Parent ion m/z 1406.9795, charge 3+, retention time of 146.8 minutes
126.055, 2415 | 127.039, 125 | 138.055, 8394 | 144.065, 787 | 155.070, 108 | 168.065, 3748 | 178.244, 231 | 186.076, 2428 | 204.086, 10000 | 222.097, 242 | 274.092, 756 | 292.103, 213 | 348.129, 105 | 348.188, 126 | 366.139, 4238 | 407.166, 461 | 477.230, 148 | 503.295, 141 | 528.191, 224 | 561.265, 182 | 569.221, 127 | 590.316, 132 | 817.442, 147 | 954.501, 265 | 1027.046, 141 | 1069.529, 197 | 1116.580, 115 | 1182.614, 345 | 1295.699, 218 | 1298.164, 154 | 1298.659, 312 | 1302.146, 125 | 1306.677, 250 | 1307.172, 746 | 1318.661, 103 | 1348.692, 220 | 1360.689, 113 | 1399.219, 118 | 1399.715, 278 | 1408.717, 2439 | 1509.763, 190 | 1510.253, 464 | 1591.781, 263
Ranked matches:
1. AFENVTDLQWLILDHNLLENSK, glycosylated (about 1607 Da of glycan, composition uncertain): fairly high, 90%
Measured neutral mass: 4217.917 Da
Marked peaks: {"348.188": "y3+", "477.230": "y4+", "590.316": "y5+", "817.442": "y7+", "954.501": "y8+", "1069.529": "y9+", "1182.614": "y10+", "1295.699": "y11+", "561.265": "b5+", "138.055": "ox HexNAc fragment", "144.065": "ox HexNAc fragment", "168.065": "ox HexNAc-2H2O", "186.076": "ox HexNAc-H2O", "204.086": "ox HexNAc", "366.139": "ox HexHexNAc", "528.191": "ox Hex2HexNAc", "1306.677": "Y0++", "1509.763": "Y2++", "1307.172": "Y0++ 13C", "1510.253": "Y2++ 13C"}

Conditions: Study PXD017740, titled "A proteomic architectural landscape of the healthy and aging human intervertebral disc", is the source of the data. The sample was obtained from Homo sapiens. The sample: material: intervertebral disc; extract: 4M guanidine hydrochloride extract, tryptic peptides; fraction: high pH reversed-phase fraction 2. Proteolysis was carried out with trypsin. Which instrument and fragmentation? Orbitrap Fusion Lumos and HCD.